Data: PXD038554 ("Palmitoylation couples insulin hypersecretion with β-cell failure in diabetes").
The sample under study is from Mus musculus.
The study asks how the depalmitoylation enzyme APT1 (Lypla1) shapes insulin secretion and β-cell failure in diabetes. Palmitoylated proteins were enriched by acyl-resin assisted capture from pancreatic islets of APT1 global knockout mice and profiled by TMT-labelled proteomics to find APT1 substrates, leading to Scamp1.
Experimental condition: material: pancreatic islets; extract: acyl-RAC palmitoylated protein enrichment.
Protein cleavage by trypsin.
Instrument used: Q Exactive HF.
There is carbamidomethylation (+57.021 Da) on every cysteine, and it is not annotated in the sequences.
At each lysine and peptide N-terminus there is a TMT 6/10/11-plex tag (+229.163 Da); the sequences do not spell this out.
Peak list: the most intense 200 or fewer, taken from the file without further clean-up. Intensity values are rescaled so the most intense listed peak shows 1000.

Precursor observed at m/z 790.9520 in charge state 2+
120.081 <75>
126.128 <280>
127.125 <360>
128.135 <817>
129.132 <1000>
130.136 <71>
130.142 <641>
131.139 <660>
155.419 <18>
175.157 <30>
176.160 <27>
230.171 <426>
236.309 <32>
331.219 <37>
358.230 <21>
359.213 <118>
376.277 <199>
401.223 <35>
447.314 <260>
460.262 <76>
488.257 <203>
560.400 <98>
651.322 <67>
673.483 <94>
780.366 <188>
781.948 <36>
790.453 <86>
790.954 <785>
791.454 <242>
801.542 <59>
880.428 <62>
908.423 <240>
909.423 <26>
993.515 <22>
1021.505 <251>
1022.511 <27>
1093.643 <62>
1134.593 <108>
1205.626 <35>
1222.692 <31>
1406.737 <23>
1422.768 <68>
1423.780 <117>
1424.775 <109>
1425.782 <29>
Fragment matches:
- tag reporter, 129.132
- tag reporter, 128.135
- prec++, 790.954
- tag reporter, 131.139
- tag reporter, 130.142
- intact tag, 230.171
- tag reporter, 127.125
- tag reporter, 126.128
- y2, 447.314
- b6, 1021.505
- prec++ isotope, 791.454
- b5, 908.423
- b2, 488.257
- y1, 376.277
- b4, 780.366
- b1, 359.213
- b7, 1134.593
- y3, 560.400
- y4, 673.483
- a2, 460.262
- tag reporter, 130.136
- b3, 651.322
- a5, 880.428
- y7, 1093.643
- y5, 801.542
- a1, 331.219
- prec-H2O++, 781.948
- b8, 1205.626
- y8, 1222.692
- b6 isotope, 1022.511
- b5 isotope, 909.423
- a6, 993.515
Potential peptides:
1. Q(deam)EYEQLIAK 99%
Formula: C66[13C]8H119N13[15N]2O22; Error: +2.0 ppm; Share of listed intensity explained: 92%; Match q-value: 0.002; Neutral mass: 1579.889 Da